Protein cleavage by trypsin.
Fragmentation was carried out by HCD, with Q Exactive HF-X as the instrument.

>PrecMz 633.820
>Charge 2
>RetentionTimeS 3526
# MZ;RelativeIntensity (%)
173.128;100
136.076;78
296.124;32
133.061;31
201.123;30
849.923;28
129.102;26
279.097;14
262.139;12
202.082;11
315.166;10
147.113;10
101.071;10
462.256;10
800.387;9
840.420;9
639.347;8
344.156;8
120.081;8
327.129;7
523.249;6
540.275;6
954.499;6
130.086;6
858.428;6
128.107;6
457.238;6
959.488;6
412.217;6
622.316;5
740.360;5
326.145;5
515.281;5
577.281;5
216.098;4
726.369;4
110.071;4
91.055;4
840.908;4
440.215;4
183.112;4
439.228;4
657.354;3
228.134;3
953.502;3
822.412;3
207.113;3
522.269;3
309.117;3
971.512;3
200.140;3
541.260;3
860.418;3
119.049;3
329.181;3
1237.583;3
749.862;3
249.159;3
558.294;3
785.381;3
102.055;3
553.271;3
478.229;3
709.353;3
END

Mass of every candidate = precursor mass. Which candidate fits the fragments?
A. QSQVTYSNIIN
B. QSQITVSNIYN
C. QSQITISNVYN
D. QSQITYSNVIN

Which one? B, QSQITVSNIYN.

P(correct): 99%
Fragment assignments: 101.071 a1+, 133.061 y1+, 136.076 immonium Y, 173.128 internal TV-CO, 183.112 internal TV-H2O, 200.140 internal NI-CO, 201.123 internal TV, 202.082 internal SN, 216.098 b2+, 228.134 internal NI, 279.097 y2-NH3+, 296.124 y2+, 315.166 internal SNI, 326.145 b3-H2O+, 327.129 b3-NH3+, 329.181 internal SQI, 344.156 b3+, 439.228 b4-H2O+, 440.215 b4-NH3+, 457.238 b4+, 478.229 internal SNIY, 523.249 y4+, 540.275 b5-H2O+, 541.260 b5-NH3+, 558.294 b5+, 639.347 b6-H2O+, 657.354 b6+, 709.353 y6+, 726.369 b7-H2O+, 840.420 b8-H2O+, 858.428 b8+, 953.502 b9-H2O+, 954.499 b9-NH3+, 971.512 b9+